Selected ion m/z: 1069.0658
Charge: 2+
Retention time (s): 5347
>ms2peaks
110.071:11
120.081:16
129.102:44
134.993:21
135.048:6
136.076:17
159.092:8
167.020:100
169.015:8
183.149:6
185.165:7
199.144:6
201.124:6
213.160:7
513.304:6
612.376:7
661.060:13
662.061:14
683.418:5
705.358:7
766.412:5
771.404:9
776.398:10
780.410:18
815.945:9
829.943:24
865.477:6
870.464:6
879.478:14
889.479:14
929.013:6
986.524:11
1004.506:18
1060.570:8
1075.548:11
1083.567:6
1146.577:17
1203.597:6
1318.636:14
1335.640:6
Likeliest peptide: KTAFQEALDAAGDKLVVVDF [99%]
Molecular formula: C97H153N23O31; Theoretical neutral mass: 2136.1103 Da; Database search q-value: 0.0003; From protein: Thioredoxin (TXN, P10599); Species: Homo sapiens; Precursor neutral mass: 2136.117 Da
Fragment assignments: b6 (705.358); b7 (776.398); b8 (889.479); b9 (1004.506); b10 (1075.548); b11 (1146.577); b12 (1203.597); b13 (1318.636); b15^2+ (780.410); b16^2+ (829.943); b17^2+ (879.478); b18^2+ (929.013); b19^2+ (986.524); b15-18^2+ (771.404); b17-18^2+ (870.464); Imm-F (120.081)

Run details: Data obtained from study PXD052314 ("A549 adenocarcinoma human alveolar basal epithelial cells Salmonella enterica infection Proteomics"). Species in the dataset: Escherichia coli and Homo sapiens. Conditions of this sample: strain: A549; material: cells. These peptides were analyzed without prior protease digestion. Note that the data were acquired on Orbitrap Exploris 480 with HCD fragmentation.